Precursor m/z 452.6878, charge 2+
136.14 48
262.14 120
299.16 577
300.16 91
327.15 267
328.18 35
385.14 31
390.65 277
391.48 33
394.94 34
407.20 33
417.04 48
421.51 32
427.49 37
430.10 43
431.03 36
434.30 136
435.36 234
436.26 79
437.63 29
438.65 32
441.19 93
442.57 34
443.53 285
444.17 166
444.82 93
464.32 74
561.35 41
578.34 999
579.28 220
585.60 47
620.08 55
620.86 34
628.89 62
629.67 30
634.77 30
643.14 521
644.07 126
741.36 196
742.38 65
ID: YYNSDDK
Chance of being right: 0.95
Formula: C39H53N9O16; Monoisotopic mass: 903.3610 Da; Matched intensity: 65%; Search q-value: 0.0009; Organism: Clostridioides difficile; Order not fixed by the main ion series: S4-D5, D6-K7
Ions assigned:
262.14,y2
464.32,y4
578.34,y5
741.36,y6
327.15,b2
441.19,b3
643.14,b5
299.16,a2
443.53,prec-H2O^2
579.28,y5 M+1
644.07,b5 M+1
742.38,y6 M+1

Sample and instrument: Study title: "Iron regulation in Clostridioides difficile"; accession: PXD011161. Taxon: Clostridioides difficile 050-P50-2011. The sample: material: cells (cytoplasmic proteome); genotype: wild type; treatment: high iron; dose: 15 µM iron; time: exponential growth phase; medium: Clostridium difficile minimal medium (CDMM). The enzyme used for digestion was trypsin. The measurements used LTQ Orbitrap Elite as the mass spectrometer and CID for fragmentation. The fragment scans are low resolution (about ±0.5 m/z).